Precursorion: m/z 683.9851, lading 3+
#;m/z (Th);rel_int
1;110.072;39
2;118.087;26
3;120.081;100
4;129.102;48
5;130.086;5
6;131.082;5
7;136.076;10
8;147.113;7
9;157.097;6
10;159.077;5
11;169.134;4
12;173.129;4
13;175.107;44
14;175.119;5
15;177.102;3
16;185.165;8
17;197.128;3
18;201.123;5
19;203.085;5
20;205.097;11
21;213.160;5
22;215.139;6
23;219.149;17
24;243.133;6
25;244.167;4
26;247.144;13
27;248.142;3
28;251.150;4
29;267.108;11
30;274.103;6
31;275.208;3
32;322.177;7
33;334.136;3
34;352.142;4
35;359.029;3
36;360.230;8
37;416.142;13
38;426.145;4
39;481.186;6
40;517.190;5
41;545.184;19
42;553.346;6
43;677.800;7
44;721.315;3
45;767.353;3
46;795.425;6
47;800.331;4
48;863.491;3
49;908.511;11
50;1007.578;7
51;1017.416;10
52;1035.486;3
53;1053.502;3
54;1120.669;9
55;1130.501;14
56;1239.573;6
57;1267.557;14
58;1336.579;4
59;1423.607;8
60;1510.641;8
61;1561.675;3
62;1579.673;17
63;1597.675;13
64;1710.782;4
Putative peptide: MM[Oxidation]HEPFLDLHSSSSLFGV (prob. 75%); M[Oxidation]MHEPFLDLHSSSSLFGV (prob. 25%)
These differ only in where the modification sits.
Annotated peaks, taking the likeliest candidate:
- immonium H, 110.072
- y1, 118.087
- immonium F, 120.081
- y2-H2O, 157.097
- internal SL-CO, 173.129
- y2, 175.107
- internal FG-CO, 177.102
- internal SL, 201.123
- internal FG, 205.097
- internal LH, 251.150
- internal HE, 267.108
- y3, 322.177
- b3-CH4SO, 352.142
- b3, 416.142
- b4-CH4SO, 481.186
- a4, 517.190
- b4, 545.184
- b11 2+, 677.800
- b12 2+, 721.315
- b8, 1017.416
- b9, 1130.501
- a10, 1239.573
- b10, 1267.557
- b11-H2O, 1336.579
- b12-H2O, 1423.607
- b13-H2O, 1510.641
- b14-H2O, 1597.675

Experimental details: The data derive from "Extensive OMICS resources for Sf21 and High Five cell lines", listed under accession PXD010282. Organisms in this study: Spodoptera frugiperda and Trichoplusia ni. Digest: trypsin. Charge deconvolution was applied to those fragments whose charge was readable.